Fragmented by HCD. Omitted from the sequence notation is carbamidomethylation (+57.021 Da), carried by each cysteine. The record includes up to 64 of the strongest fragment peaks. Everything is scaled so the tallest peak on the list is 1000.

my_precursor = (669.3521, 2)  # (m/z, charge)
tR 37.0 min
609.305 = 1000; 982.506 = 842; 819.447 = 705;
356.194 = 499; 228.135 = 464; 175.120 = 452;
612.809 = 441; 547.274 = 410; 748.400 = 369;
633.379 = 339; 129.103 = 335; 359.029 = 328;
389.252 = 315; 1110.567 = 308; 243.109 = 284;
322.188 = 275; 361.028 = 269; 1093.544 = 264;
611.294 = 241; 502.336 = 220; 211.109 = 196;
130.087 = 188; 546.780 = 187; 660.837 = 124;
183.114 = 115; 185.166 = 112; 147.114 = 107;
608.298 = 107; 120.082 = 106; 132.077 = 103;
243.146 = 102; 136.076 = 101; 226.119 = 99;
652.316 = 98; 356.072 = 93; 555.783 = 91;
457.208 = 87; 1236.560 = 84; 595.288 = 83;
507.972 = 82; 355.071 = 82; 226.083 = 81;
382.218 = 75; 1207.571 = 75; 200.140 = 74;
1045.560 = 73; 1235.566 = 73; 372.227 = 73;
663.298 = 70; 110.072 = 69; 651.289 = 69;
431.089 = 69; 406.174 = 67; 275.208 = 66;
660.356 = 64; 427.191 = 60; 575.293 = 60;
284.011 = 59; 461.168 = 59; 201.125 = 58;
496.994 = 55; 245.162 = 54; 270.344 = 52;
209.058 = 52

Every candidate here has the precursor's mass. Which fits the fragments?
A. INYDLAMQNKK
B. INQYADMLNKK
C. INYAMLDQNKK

B
Tally of matched b and y ions: 7 for A, 13 for B and 7 for C.

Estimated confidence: confident
Assignments: 982.506 (y(8)), 819.447 (y(7)), 356.194 (b(3)), 228.135 (b(2)), 612.809 (y(10)(2+)), 547.274 (y(9)-NH3(2+)), 748.400 (y(6)), 633.379 (y(5)), 129.103 (y(1)-H2O), 389.252 (y(3)), 1110.567 (y(9)), 243.109 (int(NQ)), 1093.544 (y(9)-NH3), 502.336 (y(4)), 211.109 (b(2)-NH3), 130.087 (y(1)-NH3), 546.780 (y(9)-H2O(2+)), 660.837 (p-NH3(2+)), 147.114 (y(1)), 243.146 (int(NK)), 136.076 (imm Y), 555.783 (y(9)(2+)), 200.140 (a(2)), 372.227 (y(3)-NH3), 406.174 (int(NQY)), 275.208 (y(2))